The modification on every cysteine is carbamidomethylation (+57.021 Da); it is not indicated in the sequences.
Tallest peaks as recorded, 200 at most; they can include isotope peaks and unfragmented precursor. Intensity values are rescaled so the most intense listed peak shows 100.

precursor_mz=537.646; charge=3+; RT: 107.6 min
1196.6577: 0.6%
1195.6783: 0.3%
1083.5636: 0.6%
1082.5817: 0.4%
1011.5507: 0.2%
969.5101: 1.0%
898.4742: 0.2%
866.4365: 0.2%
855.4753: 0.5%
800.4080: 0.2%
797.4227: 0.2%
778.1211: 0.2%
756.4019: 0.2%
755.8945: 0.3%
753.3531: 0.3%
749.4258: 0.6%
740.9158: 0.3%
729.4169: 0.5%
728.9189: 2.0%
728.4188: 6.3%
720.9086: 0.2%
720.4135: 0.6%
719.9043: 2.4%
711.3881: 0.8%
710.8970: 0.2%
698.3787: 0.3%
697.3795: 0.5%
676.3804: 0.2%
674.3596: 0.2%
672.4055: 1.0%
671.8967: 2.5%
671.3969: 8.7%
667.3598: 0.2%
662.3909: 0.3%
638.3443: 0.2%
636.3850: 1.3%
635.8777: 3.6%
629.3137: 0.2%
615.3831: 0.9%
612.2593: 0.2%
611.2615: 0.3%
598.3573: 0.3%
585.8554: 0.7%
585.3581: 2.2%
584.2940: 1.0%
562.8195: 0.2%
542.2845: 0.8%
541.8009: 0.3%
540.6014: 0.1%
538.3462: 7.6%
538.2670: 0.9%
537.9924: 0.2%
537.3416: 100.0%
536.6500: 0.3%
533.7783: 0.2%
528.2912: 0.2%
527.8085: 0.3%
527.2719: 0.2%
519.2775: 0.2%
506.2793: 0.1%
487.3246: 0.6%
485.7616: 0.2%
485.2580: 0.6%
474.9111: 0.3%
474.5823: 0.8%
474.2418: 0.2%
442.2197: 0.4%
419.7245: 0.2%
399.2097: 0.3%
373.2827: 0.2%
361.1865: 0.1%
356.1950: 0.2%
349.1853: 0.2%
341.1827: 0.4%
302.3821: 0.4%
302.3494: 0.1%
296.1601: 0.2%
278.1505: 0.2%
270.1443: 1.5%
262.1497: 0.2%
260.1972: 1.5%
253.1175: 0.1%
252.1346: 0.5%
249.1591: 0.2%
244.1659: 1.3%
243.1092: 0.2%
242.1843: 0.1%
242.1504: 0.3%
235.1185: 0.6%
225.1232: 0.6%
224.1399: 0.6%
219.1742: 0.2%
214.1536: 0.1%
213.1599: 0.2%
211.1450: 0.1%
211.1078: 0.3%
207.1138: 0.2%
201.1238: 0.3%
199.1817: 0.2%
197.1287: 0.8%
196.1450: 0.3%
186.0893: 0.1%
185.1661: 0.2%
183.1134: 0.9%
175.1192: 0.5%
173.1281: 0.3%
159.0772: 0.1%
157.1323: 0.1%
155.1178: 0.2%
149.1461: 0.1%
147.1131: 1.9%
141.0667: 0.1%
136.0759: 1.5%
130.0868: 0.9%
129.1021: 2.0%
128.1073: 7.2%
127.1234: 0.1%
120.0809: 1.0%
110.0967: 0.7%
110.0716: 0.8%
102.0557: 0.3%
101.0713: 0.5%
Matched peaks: 147.1131 -> y1 +K, 260.1972 -> y2 +L, 373.2827 -> y3 +L, 487.3246 -> y4 +N, 244.1659 -> y4++, 615.3831 -> y5 +Q, 585.3581 -> y10++, 635.8777 -> y11++ +T, 671.3969 -> y12++ +A, 728.4188 -> y13++ +N, 270.1443 -> b2 +(ac)-LN, 341.1827 -> b3 +A, 129.1021 -> y1-H2O, 130.0868 -> y1-NH3, 242.1843 -> y2-H2O, 598.3573 -> y5-NH3, 662.3909 -> y12-H2O++, 719.9043 -> y13-NH3++, 252.1346 -> b2-H2O, 253.1175 -> b2-NH3, 753.3531 -> b7-NH3, 866.4365 -> b8-NH3, 667.3598 -> b12-H2O++, 128.1073 -> a1, 242.1504 -> a2, 141.0667 -> int(TG-H2O), 159.0772 -> int(TG), 186.0893 -> int(NA), 243.1092 -> int(QN), 356.1950 -> int(LQN), 101.0713 -> Q immonium, 585.8554 -> y10++ isotope, 636.3850 -> y11++ isotope, 671.8967 -> y12++ isotope, 728.9189 -> y13++ isotope, 729.4169 -> y13++ 2nd isotope
Proposed peptide: (ac)-LNATGRDLLQNLLK
Confidence in the match: 99%
Formula: C70H123N21O22; Matched intensity: 27%; Source protein: Cyclin-dependent kinase 5 (CDK5, Q00535); Residues: 255-268

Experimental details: Sample species: Homo sapiens. Recorded for this sample: material: cultured breast cancer cells. The protease here was trypsin. The fragments were produced by HCD.